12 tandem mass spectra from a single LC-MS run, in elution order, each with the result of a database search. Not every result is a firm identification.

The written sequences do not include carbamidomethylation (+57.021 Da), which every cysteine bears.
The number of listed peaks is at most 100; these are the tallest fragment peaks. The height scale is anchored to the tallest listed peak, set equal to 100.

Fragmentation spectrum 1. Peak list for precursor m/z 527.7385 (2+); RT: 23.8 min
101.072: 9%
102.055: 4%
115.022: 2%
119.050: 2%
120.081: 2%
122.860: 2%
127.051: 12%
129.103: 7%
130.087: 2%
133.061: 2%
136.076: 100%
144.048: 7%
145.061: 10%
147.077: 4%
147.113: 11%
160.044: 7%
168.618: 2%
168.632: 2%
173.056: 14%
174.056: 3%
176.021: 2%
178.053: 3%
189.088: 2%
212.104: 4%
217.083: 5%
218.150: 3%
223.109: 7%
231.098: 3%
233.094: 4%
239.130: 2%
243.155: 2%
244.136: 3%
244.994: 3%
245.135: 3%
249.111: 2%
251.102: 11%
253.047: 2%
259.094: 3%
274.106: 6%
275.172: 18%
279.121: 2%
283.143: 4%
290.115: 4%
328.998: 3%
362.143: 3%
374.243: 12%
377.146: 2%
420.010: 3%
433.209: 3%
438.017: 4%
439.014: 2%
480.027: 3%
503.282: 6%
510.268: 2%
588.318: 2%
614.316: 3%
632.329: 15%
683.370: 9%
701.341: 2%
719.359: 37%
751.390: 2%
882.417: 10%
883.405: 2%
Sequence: GDYSEEVGAK
Assignment confidence: 0.99
Mods: none
Precursor mass error: +0.9 ppm
Share of listed intensity explained: 67%
Residues whose order the peaks leave open: G1-D2
Interpreted peaks: 102.055: Imm-E | 129.103: y(1)-H2O+ | 130.087: y(1)-NH3+ | 136.076: Imm-Y | 145.061: a(2)+ | 147.113: y(1)+ | 173.056: b(2)+ | 189.088: int. SE-CO | 217.083: int. SE | 218.150: y(2)+ | 223.109: int. YS-CO | 231.098: int. EE-CO | 233.094: int. YS-H2O | 251.102: int. YS | 259.094: int. EE | 275.172: y(3)+ | 374.243: y(4)+ | 503.282: y(5)+ | 614.316: y(6)-H2O+ | 632.329: y(6)+ | 719.359: y(7)+ | 882.417: y(8)+

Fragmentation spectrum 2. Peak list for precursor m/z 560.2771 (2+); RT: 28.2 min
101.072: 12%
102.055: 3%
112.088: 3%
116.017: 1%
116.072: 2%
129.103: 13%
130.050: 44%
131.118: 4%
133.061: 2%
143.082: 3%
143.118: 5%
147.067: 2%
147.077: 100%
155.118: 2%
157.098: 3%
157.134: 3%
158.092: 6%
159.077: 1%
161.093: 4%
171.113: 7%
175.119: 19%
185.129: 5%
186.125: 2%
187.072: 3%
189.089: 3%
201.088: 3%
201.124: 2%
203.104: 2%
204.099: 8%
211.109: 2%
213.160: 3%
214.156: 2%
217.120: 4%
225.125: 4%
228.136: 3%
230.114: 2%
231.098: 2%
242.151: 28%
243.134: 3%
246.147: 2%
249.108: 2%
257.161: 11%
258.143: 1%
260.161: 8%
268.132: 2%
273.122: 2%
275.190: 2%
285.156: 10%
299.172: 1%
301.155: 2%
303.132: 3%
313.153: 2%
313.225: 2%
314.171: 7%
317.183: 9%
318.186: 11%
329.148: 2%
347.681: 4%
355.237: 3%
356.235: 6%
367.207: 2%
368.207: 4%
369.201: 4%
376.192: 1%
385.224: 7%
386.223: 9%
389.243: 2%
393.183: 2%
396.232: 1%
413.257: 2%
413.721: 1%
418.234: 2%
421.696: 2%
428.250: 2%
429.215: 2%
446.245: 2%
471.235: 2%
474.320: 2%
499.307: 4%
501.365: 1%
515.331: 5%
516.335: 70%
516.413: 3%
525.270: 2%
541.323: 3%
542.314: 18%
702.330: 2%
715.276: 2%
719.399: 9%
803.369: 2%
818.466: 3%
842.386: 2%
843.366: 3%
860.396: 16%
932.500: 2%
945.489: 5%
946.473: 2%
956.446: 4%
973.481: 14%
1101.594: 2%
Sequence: KLADNCTGLQ
Assignment confidence: 0.99
Mods: only the fixed ones
Precursor mass error: +0.6 ppm
Share of listed intensity explained: 42%
Residues whose order the peaks leave open: K1-A3, N5-C6
Interpreted peaks: 101.072: Imm-Q | 130.050: y(1)-NH3+ | 147.077: y(1)+ | 242.151: y(2)-H2O+ | 243.134: y(2)-NH3+ | 260.161: y(2)+ | 299.172: y(3)-H2O+ | 313.225: b(3)+ | 317.183: y(3)+ | 393.183: b(7)-H2O++ | 418.234: y(4)+ | 421.696: b(8)-H2O++ | 428.250: b(4)+ | 525.270: b(5)-NH3+ | 702.330: b(6)+ | 803.369: b(7)+ | 842.386: b(8)-H2O+ | 843.366: b(8)-NH3+ | 860.396: b(8)+ | 945.489: a(9)+ | 956.446: b(9)-NH3+ | 973.481: b(9)+

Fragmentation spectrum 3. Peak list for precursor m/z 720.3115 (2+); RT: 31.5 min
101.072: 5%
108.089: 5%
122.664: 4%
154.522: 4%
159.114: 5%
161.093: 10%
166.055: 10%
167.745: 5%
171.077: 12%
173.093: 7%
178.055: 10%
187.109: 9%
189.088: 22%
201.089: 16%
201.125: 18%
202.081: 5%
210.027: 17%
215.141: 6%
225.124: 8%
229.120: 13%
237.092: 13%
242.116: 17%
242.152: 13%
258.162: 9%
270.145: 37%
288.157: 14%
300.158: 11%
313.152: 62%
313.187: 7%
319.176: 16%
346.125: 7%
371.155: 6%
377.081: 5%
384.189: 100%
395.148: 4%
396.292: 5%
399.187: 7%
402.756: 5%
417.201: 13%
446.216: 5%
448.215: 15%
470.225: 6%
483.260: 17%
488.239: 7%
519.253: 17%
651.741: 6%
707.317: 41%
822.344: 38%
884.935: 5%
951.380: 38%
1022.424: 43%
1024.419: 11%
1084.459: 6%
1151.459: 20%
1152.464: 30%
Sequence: TSVEAEDGMAESGR isolated at M+1
Assignment confidence: 0.99
Mods: none
Share of listed intensity explained: 55%
Organism: Marchantia polymorpha
Residues whose order the peaks leave open: T1-S2, G8-M9, S12-R14
Interpreted peaks: 159.114: int. SV-CO | 161.093: a(2)+ | 171.077: b(2)-H2O+ | 173.093: int. EA-CO | 187.109: int. SV | 189.088: b(2)+ | 201.089: int. EA | 201.125: int. VE-CO | 229.120: int. VE | 270.145: b(3)-H2O+ | 288.157: b(3)+ | 300.158: int. VEA | 319.176: y(3)+ | 399.187: b(4)-H2O+ | 417.201: b(4)+ | 448.215: y(4)+ | 470.225: b(5)-H2O+ | 488.239: b(5)+ | 519.253: y(5)+ | 707.317: y(7)+ | 822.344: y(8)+ | 951.380: y(9)+ | 1022.424: y(10)+ | 1151.459: y(11)+ | 1152.464: y(11)+ M+1

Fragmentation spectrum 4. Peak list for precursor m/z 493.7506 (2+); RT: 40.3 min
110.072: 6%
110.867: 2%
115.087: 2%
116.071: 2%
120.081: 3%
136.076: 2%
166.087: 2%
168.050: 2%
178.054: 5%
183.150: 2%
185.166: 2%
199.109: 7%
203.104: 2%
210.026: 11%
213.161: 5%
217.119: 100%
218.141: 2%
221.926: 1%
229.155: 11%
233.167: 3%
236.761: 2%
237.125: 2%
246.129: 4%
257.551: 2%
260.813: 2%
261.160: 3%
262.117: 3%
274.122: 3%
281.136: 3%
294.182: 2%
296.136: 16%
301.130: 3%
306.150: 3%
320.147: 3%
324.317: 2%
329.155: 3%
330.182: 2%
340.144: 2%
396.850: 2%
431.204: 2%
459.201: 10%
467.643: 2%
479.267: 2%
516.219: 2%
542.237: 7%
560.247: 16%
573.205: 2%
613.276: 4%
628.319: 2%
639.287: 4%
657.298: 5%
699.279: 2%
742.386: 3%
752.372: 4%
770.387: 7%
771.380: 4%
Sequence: TGHYTPIPT
Assignment confidence: 0.98
Mods: none
Precursor mass error: -0.3 ppm
Share of listed intensity explained: 65%
Residues whose order the peaks leave open: T1-H3, P8-T9
Interpreted peaks: 110.072: Imm-H | 136.076: Imm-Y | 199.109: y(2)-H2O+ | 217.119: y(2)+ | 296.136: b(3)+ | 301.130: int. HY | 320.147: b(6)-H2O++ | 329.155: b(6)++ | 431.204: a(4)+ | 459.201: b(4)+ | 542.237: b(5)-H2O+ | 560.247: b(5)+ | 639.287: b(6)-H2O+ | 657.298: b(6)+ | 742.386: a(7)+ | 752.372: b(7)-H2O+ | 770.387: b(7)+

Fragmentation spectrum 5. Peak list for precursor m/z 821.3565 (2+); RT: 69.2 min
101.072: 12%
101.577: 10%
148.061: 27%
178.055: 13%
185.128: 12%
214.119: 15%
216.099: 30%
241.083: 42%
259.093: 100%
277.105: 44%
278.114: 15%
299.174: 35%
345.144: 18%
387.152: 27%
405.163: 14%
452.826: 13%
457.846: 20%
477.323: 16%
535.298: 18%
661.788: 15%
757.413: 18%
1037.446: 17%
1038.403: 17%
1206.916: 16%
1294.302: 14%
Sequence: IANVDCSYNLSQEE
Assignment confidence: 0.90
Mods: only the fixed ones
Precursor mass error: -0.2 ppm
Share of listed intensity explained: 63%
Organism: Marchantia polymorpha
Residues whose order the peaks leave open: I1-A2, V4-N9, L10-S11
Interpreted peaks: 101.072: Imm-Q | 148.061: y(1)+ | 185.128: b(2)+ | 214.119: int. NV | 216.099: int. SQ | 259.093: y(2)-H2O+ | 277.105: y(2)+ | 278.114: int. YN | 299.174: b(3)+ | 345.144: int. SQE | 387.152: y(3)-H2O+ | 405.163: y(3)+ | 1037.446: b(9)+

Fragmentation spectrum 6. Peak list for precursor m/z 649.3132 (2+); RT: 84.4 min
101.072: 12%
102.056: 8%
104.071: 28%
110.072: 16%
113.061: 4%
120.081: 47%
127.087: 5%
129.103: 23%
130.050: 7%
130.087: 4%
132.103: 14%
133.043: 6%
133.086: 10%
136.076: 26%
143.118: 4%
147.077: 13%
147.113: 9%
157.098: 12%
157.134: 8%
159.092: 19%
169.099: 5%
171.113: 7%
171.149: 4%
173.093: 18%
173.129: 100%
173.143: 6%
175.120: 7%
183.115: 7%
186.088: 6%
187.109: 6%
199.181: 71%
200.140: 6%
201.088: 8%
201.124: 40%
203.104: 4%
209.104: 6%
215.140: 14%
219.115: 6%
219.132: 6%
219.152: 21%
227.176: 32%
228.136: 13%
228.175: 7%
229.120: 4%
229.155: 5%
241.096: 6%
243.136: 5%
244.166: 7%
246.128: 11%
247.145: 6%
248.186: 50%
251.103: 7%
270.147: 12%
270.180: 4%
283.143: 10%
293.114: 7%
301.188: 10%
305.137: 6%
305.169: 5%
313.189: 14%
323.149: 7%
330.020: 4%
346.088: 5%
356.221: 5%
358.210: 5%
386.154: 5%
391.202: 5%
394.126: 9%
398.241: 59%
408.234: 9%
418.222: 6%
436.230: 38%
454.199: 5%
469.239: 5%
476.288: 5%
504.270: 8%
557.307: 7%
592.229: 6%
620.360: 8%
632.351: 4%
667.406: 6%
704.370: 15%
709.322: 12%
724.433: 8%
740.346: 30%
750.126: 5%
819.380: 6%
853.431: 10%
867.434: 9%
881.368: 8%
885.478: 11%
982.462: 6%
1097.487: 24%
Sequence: TVDDYFAQNPK
Assignment confidence: 0.90
Mods: none
Precursor mass error: +10.2 ppm
Share of listed intensity explained: 30%
Organism: Marchantia polymorpha
Residues whose order the peaks leave open: T1-V2, A7-Q8
Interpreted peaks: 101.072: Imm-Q | 120.081: Imm-F | 129.103: y(1)-H2O+ | 130.087: y(1)-NH3+ | 136.076: Imm-Y | 147.113: y(1)+ | 173.129: a(2)+ | 183.115: b(2)-H2O+ | 201.124: b(2)+ | 244.166: y(2)+ | 358.210: y(3)+ | 394.126: int. DDY | 469.239: y(4)-NH3+ | 557.307: y(5)+ | 704.370: y(6)+ | 867.434: y(7)+ | 982.462: y(8)+ | 1097.487: y(9)+

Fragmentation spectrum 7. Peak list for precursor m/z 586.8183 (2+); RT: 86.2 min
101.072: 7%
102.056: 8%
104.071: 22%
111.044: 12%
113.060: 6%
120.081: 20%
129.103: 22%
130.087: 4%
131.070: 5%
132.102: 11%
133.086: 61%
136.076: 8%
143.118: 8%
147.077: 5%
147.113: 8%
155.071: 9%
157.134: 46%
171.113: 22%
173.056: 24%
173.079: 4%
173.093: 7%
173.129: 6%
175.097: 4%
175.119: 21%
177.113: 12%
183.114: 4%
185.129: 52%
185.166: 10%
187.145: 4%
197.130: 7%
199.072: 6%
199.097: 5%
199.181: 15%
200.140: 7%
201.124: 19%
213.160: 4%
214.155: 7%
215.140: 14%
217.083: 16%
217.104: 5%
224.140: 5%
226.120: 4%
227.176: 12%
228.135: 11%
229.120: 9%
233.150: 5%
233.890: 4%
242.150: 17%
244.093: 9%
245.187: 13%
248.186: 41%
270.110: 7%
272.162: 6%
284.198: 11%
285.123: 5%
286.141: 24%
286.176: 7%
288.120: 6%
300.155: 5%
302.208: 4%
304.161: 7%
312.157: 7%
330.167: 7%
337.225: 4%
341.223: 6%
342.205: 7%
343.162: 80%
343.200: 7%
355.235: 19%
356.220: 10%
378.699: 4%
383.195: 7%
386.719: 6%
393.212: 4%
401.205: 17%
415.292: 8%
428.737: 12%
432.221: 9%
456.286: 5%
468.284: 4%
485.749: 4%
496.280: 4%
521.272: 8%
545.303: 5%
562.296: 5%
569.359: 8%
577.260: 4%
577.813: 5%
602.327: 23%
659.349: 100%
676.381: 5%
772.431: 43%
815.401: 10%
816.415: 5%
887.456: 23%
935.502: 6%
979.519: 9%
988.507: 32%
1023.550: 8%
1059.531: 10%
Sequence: LATDLGGLQER
Assignment confidence: 0.99
Mods: none
Precursor mass error: +2.0 ppm
Share of listed intensity explained: 45%
Organism: Marchantia polymorpha
Residues whose order the peaks leave open: none
Interpreted peaks: 101.072: Imm-Q | 102.056: Imm-E | 157.134: a(2)+ | 175.119: y(1)+ | 185.129: b(2)+ | 228.135: int. LGG | 270.110: int. ATD-H2O | 286.141: int. DLG | 286.176: b(3)+ | 288.120: int. ATD | 304.161: y(2)+ | 312.157: int. TDL-H2O | 330.167: int. TDL | 343.162: int. DLGG | 383.195: b(4)-H2O+ | 386.719: y(7)++ | 401.205: b(4)+ | 432.221: y(3)+ | 485.749: y(9)-H2O++ | 496.280: b(5)-H2O+ | 521.272: y(10)-H2O++ | 545.303: y(4)+ | 577.813: parent-H2O++ | 602.327: y(5)+ | 659.349: y(6)+ | 772.431: y(7)+ | 887.456: y(8)+ | 988.507: y(9)+ | 1059.531: y(10)+

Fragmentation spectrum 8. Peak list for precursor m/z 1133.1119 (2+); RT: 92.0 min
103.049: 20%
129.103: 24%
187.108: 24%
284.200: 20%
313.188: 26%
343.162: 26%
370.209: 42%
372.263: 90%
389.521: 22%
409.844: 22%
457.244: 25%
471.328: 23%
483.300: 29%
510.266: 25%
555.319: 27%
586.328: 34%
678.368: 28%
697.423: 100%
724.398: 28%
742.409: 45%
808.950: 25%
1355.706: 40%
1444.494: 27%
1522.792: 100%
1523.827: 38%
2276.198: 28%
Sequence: LAQGISATPAPTSETAAPEVPKK isolated at M+1
Assignment confidence: 0.90
Mods: none
Share of listed intensity explained: 54%
Organism: Marchantia polymorpha
Residues whose order the peaks leave open: L1-Q3, S6-T8, P9-A17, P18-E19, P21-K23
Interpreted peaks: 129.103: y(1)-H2O+ | 313.188: b(3)+ | 370.209: b(4)+ | 372.263: y(3)+ | 471.328: y(4)+ | 483.300: b(5)+ | 697.423: y(6)+ | 724.398: b(8)-H2O+ | 742.409: b(8)+ | 1522.792: y(15)+

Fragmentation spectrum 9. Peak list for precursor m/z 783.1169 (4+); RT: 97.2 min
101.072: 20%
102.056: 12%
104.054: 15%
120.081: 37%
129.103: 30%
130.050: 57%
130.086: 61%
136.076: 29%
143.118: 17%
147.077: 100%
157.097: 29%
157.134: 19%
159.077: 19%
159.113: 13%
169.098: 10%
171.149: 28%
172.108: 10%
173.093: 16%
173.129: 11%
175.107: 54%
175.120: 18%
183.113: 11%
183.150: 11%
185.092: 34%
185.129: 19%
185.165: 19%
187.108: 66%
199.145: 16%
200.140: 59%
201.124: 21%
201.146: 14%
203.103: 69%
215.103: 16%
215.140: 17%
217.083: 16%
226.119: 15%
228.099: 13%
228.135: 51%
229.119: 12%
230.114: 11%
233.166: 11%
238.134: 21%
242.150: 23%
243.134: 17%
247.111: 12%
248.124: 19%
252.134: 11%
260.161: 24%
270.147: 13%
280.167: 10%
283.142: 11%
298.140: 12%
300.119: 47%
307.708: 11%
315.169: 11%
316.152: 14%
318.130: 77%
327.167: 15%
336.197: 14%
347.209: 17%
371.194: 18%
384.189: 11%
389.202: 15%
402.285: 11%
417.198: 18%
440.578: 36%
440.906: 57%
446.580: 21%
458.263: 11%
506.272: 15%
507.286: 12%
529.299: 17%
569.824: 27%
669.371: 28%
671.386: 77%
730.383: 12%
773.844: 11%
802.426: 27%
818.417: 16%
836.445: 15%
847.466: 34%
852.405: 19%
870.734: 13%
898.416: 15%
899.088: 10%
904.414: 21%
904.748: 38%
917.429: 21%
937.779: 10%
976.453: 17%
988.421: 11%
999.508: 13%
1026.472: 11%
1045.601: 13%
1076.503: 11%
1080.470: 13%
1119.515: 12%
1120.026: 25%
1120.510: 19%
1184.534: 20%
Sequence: TTDVTGSVESVETDKGEETNM[Oxidation]VMPGDRVK isolated at M+2
Assignment confidence: 0.55
Runners-up: TTDVTGSVESVETDKGEETNMVM[Oxidation]PGDRVK isolated at M+2 [0.35]
Interpreted peaks for the leading candidate: 102.056: Imm-E | 104.054: Imm-M | 129.103: y(1)-H2O+ | 130.086: y(1)-NH3+ | 175.107: a(2)+ | 185.092: b(2)-H2O+ | 203.103: b(2)+ | 298.140: int. TDV-H2O | 300.119: b(3)-H2O+ | 315.169: int. KGE | 316.152: int. TDV | 318.130: b(3)+ | 336.197: y(6)++ | 389.202: a(4)+ | 402.285: y(3)+ | 417.198: b(4)+ | 671.386: y(6)+ | 802.426: y(7)+ | 870.734: y(24)+++ | 904.414: y(25)+++ | 904.748: y(25)+++ M+1 | 1026.472: y(18)++ | 1076.503: b(11)+ | 1119.515: y(20)++ | 1120.026: y(20)++ M+1

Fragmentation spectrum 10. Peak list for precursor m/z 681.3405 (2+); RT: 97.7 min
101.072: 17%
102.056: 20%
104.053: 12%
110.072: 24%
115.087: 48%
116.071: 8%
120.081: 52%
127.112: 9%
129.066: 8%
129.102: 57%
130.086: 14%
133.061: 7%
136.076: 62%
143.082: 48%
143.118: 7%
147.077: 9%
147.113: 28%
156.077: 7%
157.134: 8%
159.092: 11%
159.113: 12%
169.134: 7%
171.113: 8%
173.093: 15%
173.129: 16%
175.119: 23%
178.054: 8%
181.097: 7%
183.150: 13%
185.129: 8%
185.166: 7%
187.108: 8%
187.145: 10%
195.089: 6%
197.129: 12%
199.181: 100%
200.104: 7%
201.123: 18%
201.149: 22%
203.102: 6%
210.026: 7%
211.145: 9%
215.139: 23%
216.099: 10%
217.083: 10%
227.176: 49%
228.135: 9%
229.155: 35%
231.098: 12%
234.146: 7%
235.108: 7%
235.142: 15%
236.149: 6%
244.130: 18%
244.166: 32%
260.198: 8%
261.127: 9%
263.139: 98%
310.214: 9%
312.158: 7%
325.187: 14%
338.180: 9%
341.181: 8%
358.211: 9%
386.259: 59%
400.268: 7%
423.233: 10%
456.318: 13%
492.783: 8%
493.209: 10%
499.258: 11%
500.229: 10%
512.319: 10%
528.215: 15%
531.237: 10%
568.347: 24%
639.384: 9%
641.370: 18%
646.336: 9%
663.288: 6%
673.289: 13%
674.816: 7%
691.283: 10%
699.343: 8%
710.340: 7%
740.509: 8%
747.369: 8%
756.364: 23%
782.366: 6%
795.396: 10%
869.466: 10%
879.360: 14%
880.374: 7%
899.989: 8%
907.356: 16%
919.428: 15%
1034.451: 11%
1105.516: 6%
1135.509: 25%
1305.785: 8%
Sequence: ILTDYGFEGHPL
Assignment confidence: 0.95
Mods: none
Precursor mass error: +0.1 ppm
Share of listed intensity explained: 28%
Organism: Marchantia polymorpha
Residues whose order the peaks leave open: F7-E8, G9-H10, P11-L12
Interpreted peaks: 102.056: Imm-E | 110.072: Imm-H | 120.081: Imm-F | 136.076: Imm-Y | 199.181: a(2)+ | 211.145: y(2)-H2O+ | 227.176: b(2)+ | 229.155: y(2)+ | 310.214: b(3)-H2O+ | 423.233: y(4)+ | 699.343: y(6)+ | 756.364: y(7)+ | 919.428: y(8)+ | 1034.451: y(9)+ | 1135.509: y(10)+

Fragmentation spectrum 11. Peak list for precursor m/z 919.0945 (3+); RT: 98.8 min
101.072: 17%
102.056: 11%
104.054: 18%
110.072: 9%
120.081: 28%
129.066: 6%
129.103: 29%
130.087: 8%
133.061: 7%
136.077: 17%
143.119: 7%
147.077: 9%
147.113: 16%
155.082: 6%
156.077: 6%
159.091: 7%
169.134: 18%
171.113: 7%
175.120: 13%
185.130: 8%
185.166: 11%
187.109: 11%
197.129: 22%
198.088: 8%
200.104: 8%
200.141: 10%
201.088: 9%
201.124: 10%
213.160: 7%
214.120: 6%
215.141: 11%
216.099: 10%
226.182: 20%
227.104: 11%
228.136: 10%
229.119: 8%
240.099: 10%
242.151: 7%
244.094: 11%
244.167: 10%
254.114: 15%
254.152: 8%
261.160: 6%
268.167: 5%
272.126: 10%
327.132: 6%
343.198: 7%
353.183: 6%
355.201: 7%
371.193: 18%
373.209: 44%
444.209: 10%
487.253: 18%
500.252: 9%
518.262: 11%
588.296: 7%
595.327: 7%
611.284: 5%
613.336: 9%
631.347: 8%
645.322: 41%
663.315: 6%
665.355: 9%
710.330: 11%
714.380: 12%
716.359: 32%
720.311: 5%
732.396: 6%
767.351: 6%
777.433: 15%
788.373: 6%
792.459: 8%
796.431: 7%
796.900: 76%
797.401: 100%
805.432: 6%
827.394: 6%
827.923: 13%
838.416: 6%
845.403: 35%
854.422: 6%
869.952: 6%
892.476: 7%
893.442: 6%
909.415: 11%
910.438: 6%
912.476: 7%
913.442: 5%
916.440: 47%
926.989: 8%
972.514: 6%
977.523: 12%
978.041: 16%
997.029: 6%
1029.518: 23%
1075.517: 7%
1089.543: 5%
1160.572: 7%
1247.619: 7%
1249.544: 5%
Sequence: SSPVFLTCEDIEQSMLAEAGTNPEK isolated at M+2
Assignment confidence: 0.98
Mods: only the fixed ones
Share of listed intensity explained: 41%
Organism: Marchantia polymorpha
Residues whose order the peaks leave open: S1-P3, C8-S14, P23-E24
Interpreted peaks: 101.072: Imm-Q | 102.056: Imm-E | 104.054: Imm-M | 120.081: Imm-F | 129.103: y(1)-H2O+ | 130.087: y(1)-NH3+ | 147.077: a(2)+ | 147.113: y(1)+ | 187.109: y(3)++ | 254.114: b(3)-H2O+ | 272.126: b(3)+ | 343.198: a(4)+ | 353.183: b(4)-H2O+ | 355.201: y(3)-H2O+ | 371.193: b(4)+ | 373.209: y(3)+ | 487.253: y(4)+ | 500.252: b(5)-H2O+ | 518.262: b(5)+ | 588.296: y(5)+ | 613.336: b(6)-H2O+ | 631.347: b(6)+ | 645.322: y(6)+ | 714.380: b(7)-H2O+ | 716.359: y(7)+ | 732.396: b(7)+ | 827.394: y(8)-H2O+ | 845.403: y(8)+ | 916.440: y(9)+ | 1029.518: y(10)+ | 1160.572: y(11)+

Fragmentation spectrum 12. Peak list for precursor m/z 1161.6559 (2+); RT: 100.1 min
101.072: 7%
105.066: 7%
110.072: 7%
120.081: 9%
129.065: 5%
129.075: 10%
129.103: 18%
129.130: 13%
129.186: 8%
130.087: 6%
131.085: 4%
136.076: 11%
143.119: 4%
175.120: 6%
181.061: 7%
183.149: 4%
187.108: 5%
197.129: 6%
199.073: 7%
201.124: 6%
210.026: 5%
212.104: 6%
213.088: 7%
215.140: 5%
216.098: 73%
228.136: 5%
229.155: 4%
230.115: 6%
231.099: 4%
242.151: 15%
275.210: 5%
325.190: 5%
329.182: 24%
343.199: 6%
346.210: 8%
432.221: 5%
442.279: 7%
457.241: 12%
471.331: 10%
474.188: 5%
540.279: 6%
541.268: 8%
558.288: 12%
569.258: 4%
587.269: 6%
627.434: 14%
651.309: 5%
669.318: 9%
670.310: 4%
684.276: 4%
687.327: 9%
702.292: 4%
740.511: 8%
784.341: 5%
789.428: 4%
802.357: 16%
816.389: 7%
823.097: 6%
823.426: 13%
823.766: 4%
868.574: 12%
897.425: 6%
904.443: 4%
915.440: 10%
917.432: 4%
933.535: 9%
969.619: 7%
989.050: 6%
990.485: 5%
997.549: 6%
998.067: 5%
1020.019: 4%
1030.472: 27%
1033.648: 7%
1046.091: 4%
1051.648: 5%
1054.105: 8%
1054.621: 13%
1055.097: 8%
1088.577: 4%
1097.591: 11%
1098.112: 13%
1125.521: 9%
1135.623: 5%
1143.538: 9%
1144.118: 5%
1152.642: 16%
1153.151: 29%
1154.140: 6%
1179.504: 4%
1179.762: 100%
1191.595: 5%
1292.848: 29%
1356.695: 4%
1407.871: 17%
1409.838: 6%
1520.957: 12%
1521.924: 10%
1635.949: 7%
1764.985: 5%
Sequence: SQLQTEDIDIPLTQIRPVKK
Assignment confidence: 0.99
Mods: none
Precursor mass error: +0.8 ppm
Share of listed intensity explained: 65%
Organism: Marchantia polymorpha
Residues whose order the peaks leave open: S1-Q2, P11-L12, P17-V18
Interpreted peaks: 101.072: Imm-Q | 129.103: y(1)-H2O+ | 130.087: y(1)-NH3+ | 197.129: int. PV | 199.073: b(2)-NH3+ | 212.104: int. QT-H2O | 213.088: int. TE-H2O | 215.140: int. LT | 216.098: b(2)+ | 230.115: int. QT | 231.099: int. TE | 242.151: int. QL | 275.210: y(2)+ | 325.190: int. LQT-H2O | 329.182: b(3)+ | 343.199: int. LQT | 457.241: b(4)+ | 471.331: y(4)+ | 540.279: b(5)-H2O+ | 541.268: b(5)-NH3+ | 558.288: b(5)+ | 627.434: y(5)+ | 669.318: b(6)-H2O+ | 670.310: b(6)-NH3+ | 687.327: b(6)+ | 740.511: y(6)+ | 784.341: b(7)-H2O+ | 802.357: b(7)+ | 868.574: y(7)+ | 897.425: b(8)-H2O+ | 915.440: b(8)+ | 933.535: y(16)++ | 969.619: y(8)+ | 989.050: y(17)-NH3++ | 997.549: y(17)++ | 1030.472: b(9)+ | 1054.105: y(18)++ | 1125.521: b(10)-H2O+ | 1143.538: b(10)+ | 1152.642: parent-H2O++ | 1153.151: parent-NH3++ | 1179.762: y(10)+ | 1292.848: y(11)+ | 1407.871: y(12)+ | 1520.957: y(13)+ | 1635.949: y(14)+

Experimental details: The sample originates from Marchantia polymorpha. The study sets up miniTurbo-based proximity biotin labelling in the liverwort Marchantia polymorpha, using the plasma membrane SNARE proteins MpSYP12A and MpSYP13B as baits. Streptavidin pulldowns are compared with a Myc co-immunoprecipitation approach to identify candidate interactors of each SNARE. Protease for the digest: trypsin. Instrument: Q Exactive, HCD.